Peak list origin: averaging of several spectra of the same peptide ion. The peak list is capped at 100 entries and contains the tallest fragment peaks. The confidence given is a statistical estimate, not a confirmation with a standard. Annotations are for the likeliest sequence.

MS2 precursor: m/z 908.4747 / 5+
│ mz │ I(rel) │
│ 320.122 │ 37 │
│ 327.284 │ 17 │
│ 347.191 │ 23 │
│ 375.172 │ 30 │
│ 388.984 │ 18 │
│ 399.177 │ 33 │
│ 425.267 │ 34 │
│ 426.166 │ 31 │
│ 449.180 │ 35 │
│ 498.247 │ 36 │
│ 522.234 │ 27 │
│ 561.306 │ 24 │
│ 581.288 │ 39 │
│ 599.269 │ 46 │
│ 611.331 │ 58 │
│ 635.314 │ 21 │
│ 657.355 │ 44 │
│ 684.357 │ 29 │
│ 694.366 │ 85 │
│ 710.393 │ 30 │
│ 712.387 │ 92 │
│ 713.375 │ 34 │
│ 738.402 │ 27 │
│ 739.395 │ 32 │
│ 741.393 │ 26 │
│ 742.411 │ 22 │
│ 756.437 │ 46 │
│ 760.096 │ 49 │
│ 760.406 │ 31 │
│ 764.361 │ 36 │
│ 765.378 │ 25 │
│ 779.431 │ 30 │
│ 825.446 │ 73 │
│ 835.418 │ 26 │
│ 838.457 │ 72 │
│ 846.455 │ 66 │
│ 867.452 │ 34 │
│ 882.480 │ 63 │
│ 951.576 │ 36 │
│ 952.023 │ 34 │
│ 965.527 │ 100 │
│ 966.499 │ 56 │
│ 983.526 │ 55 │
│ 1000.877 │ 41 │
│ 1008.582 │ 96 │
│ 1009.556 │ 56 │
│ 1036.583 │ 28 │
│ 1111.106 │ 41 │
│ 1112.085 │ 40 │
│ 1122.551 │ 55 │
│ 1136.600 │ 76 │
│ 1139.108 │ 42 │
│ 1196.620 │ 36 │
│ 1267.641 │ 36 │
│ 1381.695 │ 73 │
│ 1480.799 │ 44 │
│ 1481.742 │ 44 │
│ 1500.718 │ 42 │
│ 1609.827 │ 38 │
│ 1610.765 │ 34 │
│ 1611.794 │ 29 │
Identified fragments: 425.267 y_3 +HLR, 611.331 y_4 +W, 710.393 y_5 +V, 838.457 y_6 +Q, 951.576 y_7 +I, 1008.582 y_8 +G, 1136.600 y_9 +Q, 1267.641 y_10 +M, 1381.695 y_11 +N, 1480.799 y_12 +V, 1609.827 y_13 +E, 1122.551 y_18 2+, 1000.877 y_25 3+, 399.177 b_3 +NHF, 498.247 b_4 +V, 712.387 b_6 +TI, 825.446 b_7 +L, 882.480 b_8 +G, 983.526 b_9 +T, 1196.620 b_22 2+, 347.191 y_5-NH3 2+, 581.288 b_5-H2O, 694.366 b_6-H2O, 965.527 b_9-H2O, 966.499 b_9-NH3, 1139.108 b_21-H2O 2+, 522.234 int(PYNF), 635.314 int(PYNFL), 764.361 int(PYNFLE)
Possible identities: {"NHFVTILGTIQGEQPGFIN(deam)KVPYNFLEVNMQGIQVWHLR": 0.90, "NHFVTILGTIQGEQPGFINKVPYN(deam)FLEVNMQGIQVWHLR": 0.05}
These differ only in where the modification sits.
Modified residues: deamidation on N19; Formula: C210H317N55O56S; Calculated monoisotopic mass: 4537.3369 Da; Organism: Escherichia coli

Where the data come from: Biological source: Escherichia coli. The peptide ions were fragmented by HCD.